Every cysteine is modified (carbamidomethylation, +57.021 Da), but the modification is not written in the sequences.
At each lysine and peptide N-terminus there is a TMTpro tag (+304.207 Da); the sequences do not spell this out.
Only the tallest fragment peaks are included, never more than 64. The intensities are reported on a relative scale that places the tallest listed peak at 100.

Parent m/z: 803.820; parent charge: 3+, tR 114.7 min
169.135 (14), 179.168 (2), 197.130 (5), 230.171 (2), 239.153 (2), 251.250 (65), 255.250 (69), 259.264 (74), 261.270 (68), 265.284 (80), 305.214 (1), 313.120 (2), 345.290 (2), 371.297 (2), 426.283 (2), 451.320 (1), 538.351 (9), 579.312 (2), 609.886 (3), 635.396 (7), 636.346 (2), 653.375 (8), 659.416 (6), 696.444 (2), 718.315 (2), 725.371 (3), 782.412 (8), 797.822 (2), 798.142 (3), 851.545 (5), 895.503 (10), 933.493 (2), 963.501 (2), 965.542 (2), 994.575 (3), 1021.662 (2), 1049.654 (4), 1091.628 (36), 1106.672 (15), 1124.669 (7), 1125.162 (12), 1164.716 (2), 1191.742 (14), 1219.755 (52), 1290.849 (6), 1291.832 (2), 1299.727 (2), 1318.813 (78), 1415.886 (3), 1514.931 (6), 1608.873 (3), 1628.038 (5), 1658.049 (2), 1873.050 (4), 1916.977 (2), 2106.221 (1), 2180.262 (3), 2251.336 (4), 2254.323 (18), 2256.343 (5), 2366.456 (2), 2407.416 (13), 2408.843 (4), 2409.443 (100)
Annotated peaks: intact tag = 305.21; b2++ = 426.28; y1 = 451.32; y2 = 538.35; y3-NH3 = 636.35; y3 = 653.38; y4 = 782.41; parent-H2O+++ = 797.82; parent-NH3+++ = 798.14; b2 = 851.55; y5 = 895.50; y6 = 994.58; a4 = 1021.66; b4 = 1049.65; y7 = 1091.63; b5 = 1106.67; b6 = 1219.76; b7 = 1318.81; b8 = 1415.89; b9 = 1514.93; b10 = 1628.04; parent = 2409.44
Suggested sequence: KNPTGLVPVLEDSK
Posterior probability: 0.99
Mods: only the fixed ones
Elemental formula: C90[13C]21H188N20[15N]6O31
Theoretical neutral mass: 2408.4460 Da
Observed mass: 2408.438 Da

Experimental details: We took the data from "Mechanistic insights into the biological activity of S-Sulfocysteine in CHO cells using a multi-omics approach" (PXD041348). The sample was obtained from Cricetulus griseus. Sample details: run type: fraction series; strain: CHO-K1 GS; material: cells; extract: tryptic peptides, high pH reversed-phase fraction; fraction: fraction 3. Digestion protease: trypsin. Instrument of acquisition: timsTOF Pro.